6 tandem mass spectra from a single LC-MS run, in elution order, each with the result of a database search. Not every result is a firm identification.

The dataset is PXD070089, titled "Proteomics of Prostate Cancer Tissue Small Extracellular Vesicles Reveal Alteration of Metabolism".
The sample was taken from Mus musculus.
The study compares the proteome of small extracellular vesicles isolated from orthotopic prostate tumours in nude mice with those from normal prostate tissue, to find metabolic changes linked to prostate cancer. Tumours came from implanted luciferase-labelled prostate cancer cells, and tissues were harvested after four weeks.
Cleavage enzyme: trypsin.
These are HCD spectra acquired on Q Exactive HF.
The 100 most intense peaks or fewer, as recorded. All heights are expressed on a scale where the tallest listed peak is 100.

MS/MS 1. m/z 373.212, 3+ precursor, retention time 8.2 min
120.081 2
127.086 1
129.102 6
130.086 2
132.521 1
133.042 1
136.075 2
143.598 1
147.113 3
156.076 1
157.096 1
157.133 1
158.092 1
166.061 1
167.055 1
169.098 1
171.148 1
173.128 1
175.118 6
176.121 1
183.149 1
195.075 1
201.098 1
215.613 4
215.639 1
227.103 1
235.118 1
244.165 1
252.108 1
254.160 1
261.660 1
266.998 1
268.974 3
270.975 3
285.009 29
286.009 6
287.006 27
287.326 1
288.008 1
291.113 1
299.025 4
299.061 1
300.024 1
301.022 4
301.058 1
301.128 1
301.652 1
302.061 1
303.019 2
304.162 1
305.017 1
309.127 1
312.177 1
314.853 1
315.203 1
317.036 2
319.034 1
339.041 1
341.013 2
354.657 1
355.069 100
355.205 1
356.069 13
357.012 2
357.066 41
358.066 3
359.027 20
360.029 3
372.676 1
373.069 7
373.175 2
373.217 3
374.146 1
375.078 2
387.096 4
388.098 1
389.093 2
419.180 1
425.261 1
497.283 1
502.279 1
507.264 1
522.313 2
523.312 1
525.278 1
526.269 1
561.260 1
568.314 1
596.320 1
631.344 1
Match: PRPSSAPLHR 0.85
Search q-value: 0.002
Protein: Basement membrane-specific heparan sulfate proteoglycan core protein (Hspg2, Q05793)
Observed mass: 1116.614 Da
Peak labels: y1-NH3 at 158.092, y1 at 175.118, y1 iso1 at 176.121, b2 at 254.160, y4(2+) at 261.660, y2 at 312.177, y3 at 425.261, a5 at 497.283, y9-NH3(2+) at 502.279, b5-H2O at 507.264, y4 at 522.313, y4 iso1 at 523.312, b5 at 525.278

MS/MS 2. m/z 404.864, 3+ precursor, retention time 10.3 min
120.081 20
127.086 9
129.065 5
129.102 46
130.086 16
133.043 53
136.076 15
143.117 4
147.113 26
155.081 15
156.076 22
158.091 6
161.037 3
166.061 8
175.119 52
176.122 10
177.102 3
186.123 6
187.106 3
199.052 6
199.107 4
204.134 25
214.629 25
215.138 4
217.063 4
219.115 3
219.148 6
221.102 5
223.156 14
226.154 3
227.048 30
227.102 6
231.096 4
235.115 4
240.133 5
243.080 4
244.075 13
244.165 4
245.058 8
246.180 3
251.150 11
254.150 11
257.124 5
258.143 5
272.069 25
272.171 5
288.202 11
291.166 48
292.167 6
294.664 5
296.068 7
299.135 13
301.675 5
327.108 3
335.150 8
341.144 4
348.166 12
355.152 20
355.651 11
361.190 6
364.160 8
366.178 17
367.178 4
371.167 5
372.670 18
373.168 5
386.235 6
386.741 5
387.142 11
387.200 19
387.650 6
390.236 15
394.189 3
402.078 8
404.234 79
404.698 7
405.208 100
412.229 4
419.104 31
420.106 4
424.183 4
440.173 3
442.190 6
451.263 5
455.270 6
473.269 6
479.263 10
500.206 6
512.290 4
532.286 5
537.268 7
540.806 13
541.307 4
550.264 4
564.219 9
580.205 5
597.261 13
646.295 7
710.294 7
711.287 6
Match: HIDIHPENTH 0.90
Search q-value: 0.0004
Protein: Glucosamine-6-phosphate deaminase 1 (Gnpda1, O88958)
Observed mass: 1211.570 Da
Peak labels: y2(2+) at 129.065, y1 at 156.076, a2 at 223.156, b4(2+) at 240.133, b2 at 251.150, y2 at 257.124, y5(2+) at 299.135, b3-H2O at 348.166, b3 at 366.178, b3 iso1 at 367.178, y3 at 371.167, a4 at 451.263, b4 at 479.263, y4 at 500.206, y5 at 597.261

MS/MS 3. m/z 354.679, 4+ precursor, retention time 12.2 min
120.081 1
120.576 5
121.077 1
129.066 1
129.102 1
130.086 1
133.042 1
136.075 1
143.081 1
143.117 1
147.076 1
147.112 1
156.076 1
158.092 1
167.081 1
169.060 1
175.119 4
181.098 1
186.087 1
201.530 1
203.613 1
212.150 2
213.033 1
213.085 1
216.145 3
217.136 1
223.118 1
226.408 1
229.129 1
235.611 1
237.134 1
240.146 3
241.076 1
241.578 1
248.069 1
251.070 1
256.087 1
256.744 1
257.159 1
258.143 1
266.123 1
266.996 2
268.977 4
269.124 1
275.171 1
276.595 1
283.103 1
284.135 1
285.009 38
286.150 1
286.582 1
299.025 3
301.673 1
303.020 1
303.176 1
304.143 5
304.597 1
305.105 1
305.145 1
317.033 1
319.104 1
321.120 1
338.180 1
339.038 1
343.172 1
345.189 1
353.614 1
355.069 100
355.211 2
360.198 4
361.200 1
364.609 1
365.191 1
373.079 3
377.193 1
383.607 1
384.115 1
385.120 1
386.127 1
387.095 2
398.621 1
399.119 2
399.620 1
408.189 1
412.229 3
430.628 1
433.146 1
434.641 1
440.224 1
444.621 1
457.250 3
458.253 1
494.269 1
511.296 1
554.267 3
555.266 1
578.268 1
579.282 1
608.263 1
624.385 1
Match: RM[+15.9949]PDGSMLVHQK with an M+1 precursor 0.60
Observed mass: 1414.687 Da (M+1 peak)
Peak labels: y1-H2O at 129.102, y1-NH3 at 130.086, y1 at 147.112, b2-CH4SO at 240.146, y2-H2O at 257.159, y2-NH3 at 258.143, y2 at 275.171, b2 at 304.143, b2 iso1 at 305.145, y3 at 412.229, y4-NH3 at 494.269, y4 at 511.296, y5 at 624.385

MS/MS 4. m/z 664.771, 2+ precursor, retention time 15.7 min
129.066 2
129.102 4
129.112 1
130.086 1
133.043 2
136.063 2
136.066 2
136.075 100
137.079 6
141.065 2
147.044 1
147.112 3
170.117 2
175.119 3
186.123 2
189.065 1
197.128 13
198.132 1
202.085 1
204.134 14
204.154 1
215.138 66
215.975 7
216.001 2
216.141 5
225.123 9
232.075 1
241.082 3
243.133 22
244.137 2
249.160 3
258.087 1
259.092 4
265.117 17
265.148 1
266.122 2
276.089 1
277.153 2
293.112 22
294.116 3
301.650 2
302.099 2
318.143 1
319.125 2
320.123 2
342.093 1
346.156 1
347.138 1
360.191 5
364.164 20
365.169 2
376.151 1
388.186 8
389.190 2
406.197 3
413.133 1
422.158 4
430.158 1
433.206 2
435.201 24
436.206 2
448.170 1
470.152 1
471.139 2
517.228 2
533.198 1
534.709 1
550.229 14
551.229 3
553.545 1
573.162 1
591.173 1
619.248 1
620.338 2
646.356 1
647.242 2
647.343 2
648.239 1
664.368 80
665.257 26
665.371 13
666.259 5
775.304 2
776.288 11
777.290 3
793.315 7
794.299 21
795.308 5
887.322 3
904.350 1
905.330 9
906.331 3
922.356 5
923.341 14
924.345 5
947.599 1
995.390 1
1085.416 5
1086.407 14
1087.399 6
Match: ELYEEN[+0.9840]DAC[+57.0215]GK 0.95
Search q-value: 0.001
Protein: Mucin-2 (Fcgbpl1, E9PVG8)
Observed mass: 1327.527 Da
Peak labels: y1-H2O at 129.102, y1-NH3 at 130.086, imm(C(cam)) at 133.043, imm(Y) at 136.075, imm(Y) iso1 at 137.079, y1 at 147.112, y2-H2O at 186.123, y2 at 204.134, a2 at 215.138, a2 iso1 at 216.141, b2-H2O at 225.123, internal AC[+57.0215] at 232.075, internal EE-H2O at 241.082, b2 at 243.133, b2 iso1 at 244.137, internal LY-CO at 249.160, internal EE at 259.092, internal YE-CO at 265.117, internal YE-CO iso1 at 266.122, internal LY at 277.153, internal YE at 293.112, internal YE iso1 at 294.116, internal N[+0.9840]DA at 302.099, y3-H2O at 346.156, y3-NH3 at 347.138, y3 at 364.164, y3 iso1 at 365.169, b3-H2O at 388.186, b3-H2O iso1 at 389.190, b3 at 406.197, internal YEE at 422.158, y4 at 435.201, y4 iso1 at 436.206, b4-H2O at 517.228, y5-NH3 at 533.198, y5 at 550.229, y5 iso1 at 551.229, y6-H2O at 647.242, y7-H2O at 776.288, y7-H2O iso1 at 777.290, y7 at 794.299, y7 iso1 at 795.308, y8-H2O at 905.330, y8-H2O iso1 at 906.331, y8 at 923.341, y8 iso1 at 924.345, y9 at 1086.407

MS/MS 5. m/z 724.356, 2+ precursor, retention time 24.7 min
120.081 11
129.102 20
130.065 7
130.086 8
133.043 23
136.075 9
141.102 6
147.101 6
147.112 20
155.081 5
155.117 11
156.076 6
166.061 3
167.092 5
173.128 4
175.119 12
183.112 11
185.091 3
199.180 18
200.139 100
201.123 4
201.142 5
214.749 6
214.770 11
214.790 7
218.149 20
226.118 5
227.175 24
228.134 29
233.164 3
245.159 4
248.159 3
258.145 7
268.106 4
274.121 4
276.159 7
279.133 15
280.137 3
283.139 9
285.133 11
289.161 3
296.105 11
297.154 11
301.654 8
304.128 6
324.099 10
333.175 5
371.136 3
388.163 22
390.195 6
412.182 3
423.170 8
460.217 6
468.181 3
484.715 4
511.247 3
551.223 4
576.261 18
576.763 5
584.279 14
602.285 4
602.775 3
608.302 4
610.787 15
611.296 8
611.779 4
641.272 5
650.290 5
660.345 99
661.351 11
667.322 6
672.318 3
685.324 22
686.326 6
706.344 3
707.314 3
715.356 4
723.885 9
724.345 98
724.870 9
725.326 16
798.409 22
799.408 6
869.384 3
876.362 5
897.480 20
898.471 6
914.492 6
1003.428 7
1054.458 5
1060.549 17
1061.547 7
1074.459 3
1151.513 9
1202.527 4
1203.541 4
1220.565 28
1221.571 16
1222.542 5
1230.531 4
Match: NIC[+57.0215]YVITH[+57.0215]GDAK 0.75
Observed mass: 1446.697 Da
Peak labels: y1-H2O at 129.102, y1-NH3 at 130.086, imm(C(cam)) at 133.043, imm(Y) at 136.075, y1 at 147.112, a2 at 200.139, y2-NH3 at 201.123, a2 iso1 at 201.142, y2 at 218.149, b2 at 228.134, y3 at 333.175, b3-NH3 at 371.136, b3 at 388.163, y4 at 390.195, internal C[+57.0215]YV at 423.170, internal TH[+57.0215]GD at 468.181, b4 at 551.223, y5 at 584.279, y10(2+) at 610.787, b5 at 650.290, y11(2+) at 667.322, y6 at 685.324, y6 iso1 at 686.326, precursor-H2O(2+) at 715.356, precursor(2+) at 724.345, y7 at 798.409, y7 iso1 at 799.408, y8 at 897.480, y9 at 1060.549, y9 iso1 at 1061.547, y10 at 1220.565, y10 iso1 at 1221.571

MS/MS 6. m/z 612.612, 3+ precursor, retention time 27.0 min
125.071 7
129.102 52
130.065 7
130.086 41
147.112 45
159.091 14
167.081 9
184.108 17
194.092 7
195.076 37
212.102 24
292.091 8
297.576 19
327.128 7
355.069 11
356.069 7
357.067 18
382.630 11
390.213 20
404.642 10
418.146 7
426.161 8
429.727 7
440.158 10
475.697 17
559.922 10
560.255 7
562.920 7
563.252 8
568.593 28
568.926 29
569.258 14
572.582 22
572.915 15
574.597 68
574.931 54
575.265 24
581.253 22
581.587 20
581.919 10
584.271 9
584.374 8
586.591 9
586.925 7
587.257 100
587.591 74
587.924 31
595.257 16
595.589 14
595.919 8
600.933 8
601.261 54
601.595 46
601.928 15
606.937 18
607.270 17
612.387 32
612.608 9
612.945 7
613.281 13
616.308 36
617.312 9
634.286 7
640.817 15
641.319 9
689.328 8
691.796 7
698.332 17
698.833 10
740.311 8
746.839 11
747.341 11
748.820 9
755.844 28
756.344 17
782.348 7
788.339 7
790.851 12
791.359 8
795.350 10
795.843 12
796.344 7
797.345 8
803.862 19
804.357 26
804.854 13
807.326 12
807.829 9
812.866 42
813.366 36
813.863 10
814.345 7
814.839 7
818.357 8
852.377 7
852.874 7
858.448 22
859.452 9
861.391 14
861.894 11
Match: not identified
Observed mass: 1834.814 Da